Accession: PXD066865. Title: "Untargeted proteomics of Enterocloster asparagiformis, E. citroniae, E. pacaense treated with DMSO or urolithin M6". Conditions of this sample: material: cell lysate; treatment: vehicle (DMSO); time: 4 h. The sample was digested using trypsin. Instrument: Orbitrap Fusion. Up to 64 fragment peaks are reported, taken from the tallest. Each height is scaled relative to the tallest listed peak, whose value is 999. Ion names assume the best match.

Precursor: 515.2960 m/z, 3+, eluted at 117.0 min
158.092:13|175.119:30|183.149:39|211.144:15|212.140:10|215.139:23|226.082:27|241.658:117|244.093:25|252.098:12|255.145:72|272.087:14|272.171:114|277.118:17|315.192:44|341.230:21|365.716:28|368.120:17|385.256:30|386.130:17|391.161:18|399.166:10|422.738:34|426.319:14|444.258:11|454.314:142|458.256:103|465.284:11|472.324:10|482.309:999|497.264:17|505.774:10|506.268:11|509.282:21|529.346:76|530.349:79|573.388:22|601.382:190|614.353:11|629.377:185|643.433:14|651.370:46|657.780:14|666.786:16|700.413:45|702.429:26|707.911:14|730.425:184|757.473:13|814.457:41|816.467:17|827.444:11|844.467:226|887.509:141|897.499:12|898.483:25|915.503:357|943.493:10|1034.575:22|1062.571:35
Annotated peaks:
y1-NH3 158.092
y1 175.119
internal PI-CO 183.149
internal PI 211.144
internal EN-H2O 226.082
y4 2+ 241.658
internal EN 244.093
y2-NH3 255.145
y2 272.171
internal FE 277.118
y5 2+ 315.192
b3 341.230
b6 2+ 365.716
y3 385.256
internal FEN 391.161
b7 2+ 422.738
a4 426.319
b4 454.314
b8 2+ 458.256
y4-NH3 465.284
y4 482.309
a5 573.388
b5 601.382
y5 629.377
y6 700.413
a6 702.429
b6 730.425
y7 814.457
a7 816.467
b7-NH3 827.444
b7 844.467
a8 887.509
b8-H2O 897.499
b8-NH3 898.483
b8 915.503
y8 943.493
a9 1034.575
b9 1062.571
Sequence: RLALFENAFPIPR
ID confidence: 99%
Other contenders: none found
Formula: C73H114N20O17
Theoretical neutral mass: 1542.8671 Da
Error: -0.6 ppm
Backbone bonds with an ion: 10 of 12
Precursor neutral mass: 1542.866 Da